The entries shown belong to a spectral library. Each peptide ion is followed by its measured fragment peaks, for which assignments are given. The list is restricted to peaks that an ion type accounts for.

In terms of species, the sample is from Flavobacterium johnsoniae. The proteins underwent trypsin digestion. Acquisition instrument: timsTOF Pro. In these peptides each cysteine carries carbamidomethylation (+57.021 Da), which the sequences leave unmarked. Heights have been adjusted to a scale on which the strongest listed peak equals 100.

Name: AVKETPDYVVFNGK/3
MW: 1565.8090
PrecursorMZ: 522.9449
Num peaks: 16
204.134 5 y2+
318.177 19 y3+
428.258 8 b4+
452.733 6 b8++
465.247 43 y4+
475.219 5 int PDYV
511.283 14 b5-H2O+
529.291 7 b5+
564.314 100 y5+
608.344 5 b6-H2O+
663.382 17 y6+
741.373 19 b7+
826.440 17 y7+
886.432 10 b8-H2O+
904.435 9 b8+
1003.517 8 b9+
Confidence: 99%